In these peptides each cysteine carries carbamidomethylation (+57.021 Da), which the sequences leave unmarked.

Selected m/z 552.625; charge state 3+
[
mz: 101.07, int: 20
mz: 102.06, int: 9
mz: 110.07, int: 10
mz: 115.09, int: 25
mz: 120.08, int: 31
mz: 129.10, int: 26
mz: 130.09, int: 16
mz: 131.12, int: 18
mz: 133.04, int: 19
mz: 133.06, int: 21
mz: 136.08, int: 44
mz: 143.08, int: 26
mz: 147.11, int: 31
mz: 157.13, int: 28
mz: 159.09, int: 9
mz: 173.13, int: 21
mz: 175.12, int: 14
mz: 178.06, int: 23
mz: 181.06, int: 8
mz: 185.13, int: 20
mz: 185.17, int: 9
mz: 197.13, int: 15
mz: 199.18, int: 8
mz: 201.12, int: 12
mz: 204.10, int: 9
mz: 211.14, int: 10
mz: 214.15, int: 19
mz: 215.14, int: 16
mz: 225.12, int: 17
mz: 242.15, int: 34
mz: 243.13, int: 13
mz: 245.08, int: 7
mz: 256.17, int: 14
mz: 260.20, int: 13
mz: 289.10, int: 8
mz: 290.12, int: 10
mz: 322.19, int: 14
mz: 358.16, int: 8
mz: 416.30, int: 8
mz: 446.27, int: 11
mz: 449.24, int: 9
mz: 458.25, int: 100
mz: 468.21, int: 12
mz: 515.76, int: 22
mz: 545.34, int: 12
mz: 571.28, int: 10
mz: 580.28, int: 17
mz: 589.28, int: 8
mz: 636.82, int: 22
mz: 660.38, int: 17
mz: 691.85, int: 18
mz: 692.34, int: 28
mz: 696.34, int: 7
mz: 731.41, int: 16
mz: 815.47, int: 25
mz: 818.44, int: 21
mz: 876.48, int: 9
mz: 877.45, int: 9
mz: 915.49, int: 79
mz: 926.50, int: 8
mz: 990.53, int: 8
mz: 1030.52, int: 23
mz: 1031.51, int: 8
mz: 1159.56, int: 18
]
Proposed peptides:
#1 AALQIEDPSADELRK (99%)
Chemical formula: C70H118N20O26; Calculated monoisotopic mass: 1654.8526 Da; Explained intensity: 63%; Measured neutral mass: 1654.853 Da; Peptide ends: one end was not made by the enzyme
Interpreted peaks:
imm. Q	101.07
imm. E	102.06
a2	115.09
y1-H2O	129.10
y1-NH3	130.09
b2	143.08
y1	147.11
int(AL-CO)	157.13
int(AL)	185.13
int(LQ-CO)	214.15
int(IE-CO)	215.14
int(IE-H2O)	225.12
int(LQ)	242.15
int(IE)	243.13
int(ED)	245.08
b3	256.17
int(IED)	358.16
y3	416.30
y8-H2O++	449.24
y8++	458.25
y9++	515.76
y4	545.34
y10-H2O++	571.28
y10++	580.28
y11++	636.82
y5	660.38
y12-H2O++	691.85
y12-NH3++	692.34
y6	731.41
y7	818.44
y8	915.49
y9	1030.52
y10	1159.56

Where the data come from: Digested with trypsin. MS/MS fragmentation: HCD.